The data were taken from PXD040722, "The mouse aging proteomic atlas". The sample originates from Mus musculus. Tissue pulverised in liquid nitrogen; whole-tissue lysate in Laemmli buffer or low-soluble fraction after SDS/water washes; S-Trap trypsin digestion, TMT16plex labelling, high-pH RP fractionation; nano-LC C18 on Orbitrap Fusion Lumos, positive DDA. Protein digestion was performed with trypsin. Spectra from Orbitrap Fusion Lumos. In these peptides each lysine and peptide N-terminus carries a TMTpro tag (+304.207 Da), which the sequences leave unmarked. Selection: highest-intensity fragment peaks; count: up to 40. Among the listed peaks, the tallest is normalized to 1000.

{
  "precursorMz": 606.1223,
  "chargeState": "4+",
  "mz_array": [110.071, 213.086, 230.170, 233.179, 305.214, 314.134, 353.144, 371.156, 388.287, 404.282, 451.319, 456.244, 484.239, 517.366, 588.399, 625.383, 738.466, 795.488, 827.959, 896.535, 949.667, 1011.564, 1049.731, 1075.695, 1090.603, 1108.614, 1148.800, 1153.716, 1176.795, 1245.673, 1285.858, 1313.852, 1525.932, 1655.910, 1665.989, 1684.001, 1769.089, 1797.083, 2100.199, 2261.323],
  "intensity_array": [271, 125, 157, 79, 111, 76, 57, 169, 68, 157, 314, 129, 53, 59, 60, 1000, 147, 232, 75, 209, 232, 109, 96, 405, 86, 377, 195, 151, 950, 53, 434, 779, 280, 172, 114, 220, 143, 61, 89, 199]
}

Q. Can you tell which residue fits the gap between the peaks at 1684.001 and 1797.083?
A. Peak-to-peak difference 113.082; matches leucine or isoleucine (L/I), residue mass 113.084.

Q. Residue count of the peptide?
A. 14 residues in total.

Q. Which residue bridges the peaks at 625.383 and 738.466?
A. gap=113.083; residue=leucine or isoleucine (L/I); residue mass=113.084

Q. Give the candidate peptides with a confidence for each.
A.
#1 VLKQVHPDTGISSK (high)

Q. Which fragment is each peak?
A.
y3: 625.383
b5: 1176.795
b6: 1313.852
a6: 1285.858
y8: 1108.614
y1: 451.319
b8: 1525.932
imm(H): 110.071
y5: 795.488
b3: 949.667
b10: 1684.001
y6: 896.535
a5: 1148.800
int. PDTG: 371.156
b1: 404.282
y4: 738.466
a11: 1769.089
int. PD: 213.086
b10-H2O: 1665.989
intact tag: 305.214
y7: 1011.564
y8-H2O: 1090.603
int. PDT: 314.134
b11: 1797.083
b2: 517.366
int. PDTGI: 484.239
y9: 1245.673

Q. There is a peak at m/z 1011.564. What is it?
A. m/z 1011.564 is due to y7, that is, the last 7 residues (DTGISSK), charge 1+.

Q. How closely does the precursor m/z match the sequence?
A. Theoretical m/z = 606.1216, thus error = +1.2 ppm.